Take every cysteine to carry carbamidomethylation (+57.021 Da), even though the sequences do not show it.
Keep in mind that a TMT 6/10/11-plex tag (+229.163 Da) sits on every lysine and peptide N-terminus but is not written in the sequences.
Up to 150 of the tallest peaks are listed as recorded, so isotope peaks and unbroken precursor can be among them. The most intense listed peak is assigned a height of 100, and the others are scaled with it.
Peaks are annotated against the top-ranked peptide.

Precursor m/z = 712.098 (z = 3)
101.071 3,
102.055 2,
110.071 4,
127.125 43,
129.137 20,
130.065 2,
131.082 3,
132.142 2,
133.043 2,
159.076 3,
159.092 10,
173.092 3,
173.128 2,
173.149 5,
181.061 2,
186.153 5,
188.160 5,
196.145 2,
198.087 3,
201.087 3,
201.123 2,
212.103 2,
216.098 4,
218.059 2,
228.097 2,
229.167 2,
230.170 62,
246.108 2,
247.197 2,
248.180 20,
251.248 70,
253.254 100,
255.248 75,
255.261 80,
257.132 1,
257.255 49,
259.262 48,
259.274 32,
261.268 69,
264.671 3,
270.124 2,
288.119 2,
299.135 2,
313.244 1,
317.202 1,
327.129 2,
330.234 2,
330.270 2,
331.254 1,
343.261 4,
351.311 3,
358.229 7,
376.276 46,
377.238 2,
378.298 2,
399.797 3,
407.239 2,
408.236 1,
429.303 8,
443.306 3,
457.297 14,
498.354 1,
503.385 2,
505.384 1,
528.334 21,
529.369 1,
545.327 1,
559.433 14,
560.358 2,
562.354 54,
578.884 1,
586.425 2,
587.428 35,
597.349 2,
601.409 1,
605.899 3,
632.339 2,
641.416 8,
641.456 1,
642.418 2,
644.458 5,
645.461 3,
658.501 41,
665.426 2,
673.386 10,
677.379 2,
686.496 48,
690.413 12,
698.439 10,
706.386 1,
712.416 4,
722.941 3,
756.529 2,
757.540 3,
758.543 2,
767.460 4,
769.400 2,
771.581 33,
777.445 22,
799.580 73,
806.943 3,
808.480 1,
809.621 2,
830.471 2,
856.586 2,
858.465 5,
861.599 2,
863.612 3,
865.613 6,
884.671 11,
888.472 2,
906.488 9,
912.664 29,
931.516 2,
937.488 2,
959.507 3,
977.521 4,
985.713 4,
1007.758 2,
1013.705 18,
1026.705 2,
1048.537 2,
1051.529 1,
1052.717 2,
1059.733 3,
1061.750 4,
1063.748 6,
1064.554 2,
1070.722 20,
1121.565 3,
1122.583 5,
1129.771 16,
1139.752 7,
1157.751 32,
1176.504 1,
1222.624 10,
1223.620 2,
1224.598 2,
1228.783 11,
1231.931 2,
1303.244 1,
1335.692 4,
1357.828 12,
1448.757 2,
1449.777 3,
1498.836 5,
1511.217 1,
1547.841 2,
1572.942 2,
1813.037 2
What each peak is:
m/z 376.276: y(1) +K
m/z 562.354: y(2) +W
m/z 690.413: y(3) +Q
m/z 777.445: y(4) +S
m/z 906.488: y(5) +E
m/z 977.521: y(6) +A
m/z 1064.554: y(7) +S
m/z 1222.624: y(9) +TG
m/z 587.428: b(1) +K
m/z 686.496: b(2) +V
m/z 799.580: b(3) +I
m/z 912.664: b(4) +I
m/z 1013.705: b(5) +T
m/z 1070.722: b(6) +G
m/z 722.941: b(10)^2
m/z 1572.942: b(11) +Q
m/z 545.327: y(2)-17
m/z 673.386: y(3)-17
m/z 888.472: y(5)-18
m/z 959.507: y(6)-18
m/z 498.354: b(5)-18^2
m/z 1052.717: b(6)-18
m/z 1139.752: b(7)-18
m/z 605.899: b(8)-18^2
m/z 559.433: a(1)
m/z 658.501: a(2)
m/z 771.581: a(3)
m/z 884.671: a(4)
m/z 985.713: a(5)
m/z 198.087: GSA-18 internal
m/z 216.098: GSA internal
m/z 228.097: TGS-18 internal
m/z 246.108: TGS internal
m/z 288.119: SAE internal
m/z 101.071: immonium Q
m/z 102.055: immonium E
m/z 159.092: immonium W
m/z 230.170: whole tag
m/z 127.125: tag reporter
m/z 129.137: tag reporter
m/z 1223.620: y(9) isotope
Rank 1: KVIITGSAESQWK (confidence 99%)
Elemental formula: C89[13C]12H167N20[15N]3O26
Bonds covered: 12 of 12
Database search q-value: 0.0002
Species: Mytilus galloprovincialis
Neutral mass: 2133.272 Da
Residues whose order the peaks leave open: none

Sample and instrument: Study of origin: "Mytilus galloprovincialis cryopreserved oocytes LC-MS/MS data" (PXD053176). Source species: Mytilus galloprovincialis. Sample details: material: oocytes; multiplexed conditions: seawater control, DMSO 1.5 M, ethylene glycol 1.5 M, each cryoprotectant with flash freezing or monitored slow freezing; fraction: 7. Enzyme used for proteolysis: trypsin. Which instrument? LTQ Orbitrap Elite.